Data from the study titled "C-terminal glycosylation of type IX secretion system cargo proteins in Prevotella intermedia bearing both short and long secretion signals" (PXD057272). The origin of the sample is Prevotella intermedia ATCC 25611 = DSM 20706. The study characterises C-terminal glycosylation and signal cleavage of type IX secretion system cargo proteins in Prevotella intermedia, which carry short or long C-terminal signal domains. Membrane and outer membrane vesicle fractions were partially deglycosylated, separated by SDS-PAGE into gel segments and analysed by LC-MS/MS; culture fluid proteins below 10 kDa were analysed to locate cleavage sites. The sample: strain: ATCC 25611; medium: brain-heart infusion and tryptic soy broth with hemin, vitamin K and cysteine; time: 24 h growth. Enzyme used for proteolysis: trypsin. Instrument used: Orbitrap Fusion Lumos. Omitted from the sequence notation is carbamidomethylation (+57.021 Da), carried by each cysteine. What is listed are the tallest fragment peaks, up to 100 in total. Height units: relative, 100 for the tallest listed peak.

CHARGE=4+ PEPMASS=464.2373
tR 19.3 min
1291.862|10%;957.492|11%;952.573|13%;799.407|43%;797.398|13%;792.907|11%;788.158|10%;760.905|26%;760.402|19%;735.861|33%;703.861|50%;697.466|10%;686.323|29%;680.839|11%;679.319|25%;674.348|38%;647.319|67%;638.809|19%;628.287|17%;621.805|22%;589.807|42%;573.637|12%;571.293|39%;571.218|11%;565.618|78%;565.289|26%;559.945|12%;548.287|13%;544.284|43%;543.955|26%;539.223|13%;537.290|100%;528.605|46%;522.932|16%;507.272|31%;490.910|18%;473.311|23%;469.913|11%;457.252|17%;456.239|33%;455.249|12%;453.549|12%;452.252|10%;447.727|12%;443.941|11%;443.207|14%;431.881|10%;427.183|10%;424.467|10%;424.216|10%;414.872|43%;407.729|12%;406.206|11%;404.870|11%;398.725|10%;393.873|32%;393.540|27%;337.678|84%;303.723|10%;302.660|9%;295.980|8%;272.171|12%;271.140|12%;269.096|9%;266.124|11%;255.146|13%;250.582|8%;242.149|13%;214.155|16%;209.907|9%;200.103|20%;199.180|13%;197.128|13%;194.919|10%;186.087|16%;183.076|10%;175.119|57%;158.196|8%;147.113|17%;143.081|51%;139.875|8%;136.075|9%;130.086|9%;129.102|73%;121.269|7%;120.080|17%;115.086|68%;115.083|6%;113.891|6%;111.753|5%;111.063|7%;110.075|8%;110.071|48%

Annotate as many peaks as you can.
537.290,y5+
337.678,y6++
115.086,a2+
647.319,y11-CH4SO++
175.119,y1+
143.081,b2+
703.861,y12-CH4SO++
110.071,immonium H
528.605,y13+++
414.872,y10+++
589.807,y10-CH4SO++
571.293,y14+++
674.348,y6+
735.861,y12++
679.319,y11++
621.805,y10++
490.910,y12+++
255.146,y2-NH3+
548.287,y9++
272.171,y2+
271.140,b3+
406.206,y7++
266.124,internal HGA

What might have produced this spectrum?
AAQLIDM[+15.9949]RQHHGAHPR - secure

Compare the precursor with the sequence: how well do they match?
Calculated m/z 464.2380 implies an error of -1.4 ppm.

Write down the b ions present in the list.
b2 and b3.

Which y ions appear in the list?
y1, y2, y5, y6, y7, y9, y10, y11, y12, y13 and y14.